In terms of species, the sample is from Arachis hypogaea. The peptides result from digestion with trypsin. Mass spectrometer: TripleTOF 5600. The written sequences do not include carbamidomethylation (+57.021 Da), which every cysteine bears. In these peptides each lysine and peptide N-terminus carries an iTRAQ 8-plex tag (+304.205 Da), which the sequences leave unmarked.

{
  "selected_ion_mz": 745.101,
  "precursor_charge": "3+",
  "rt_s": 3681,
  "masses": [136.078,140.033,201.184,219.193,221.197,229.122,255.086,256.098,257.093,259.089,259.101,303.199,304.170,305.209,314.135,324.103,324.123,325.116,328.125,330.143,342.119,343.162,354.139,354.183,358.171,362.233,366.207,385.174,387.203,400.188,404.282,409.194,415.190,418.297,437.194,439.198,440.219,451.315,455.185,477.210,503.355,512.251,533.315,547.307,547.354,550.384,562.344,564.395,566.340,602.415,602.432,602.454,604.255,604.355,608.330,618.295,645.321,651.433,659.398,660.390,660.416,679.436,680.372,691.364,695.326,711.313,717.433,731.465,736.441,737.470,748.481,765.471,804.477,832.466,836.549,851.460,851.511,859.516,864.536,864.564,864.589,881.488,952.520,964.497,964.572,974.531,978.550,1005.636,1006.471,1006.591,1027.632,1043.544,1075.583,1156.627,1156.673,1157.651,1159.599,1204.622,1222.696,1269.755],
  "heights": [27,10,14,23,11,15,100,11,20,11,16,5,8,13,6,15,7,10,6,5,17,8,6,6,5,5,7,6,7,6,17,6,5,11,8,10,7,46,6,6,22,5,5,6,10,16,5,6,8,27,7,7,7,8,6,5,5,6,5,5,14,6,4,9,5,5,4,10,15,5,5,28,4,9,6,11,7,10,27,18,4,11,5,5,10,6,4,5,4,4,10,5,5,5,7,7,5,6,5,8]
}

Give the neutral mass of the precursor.
Neutral mass = 3 × (m/z − 1.00728) = 2232.281 Da.

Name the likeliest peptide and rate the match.
VVVYVYELIDGEVK
Probability correct: 0.99

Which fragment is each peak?
451.315,y1
765.471,b4
136.078,Imm-Y
864.536,b5
602.415,b3
503.355,b2
404.282,b1
550.384,y2
736.441,y4
964.572,y6
1027.632,b6
1269.755,b8
1156.673,b7
679.436,y3
Probable second peptide in the scan: LELAQFSELEAFAQFASDLDK (4+), giving b4 731.465, b5 859.516, y5 881.488, b6 1006.591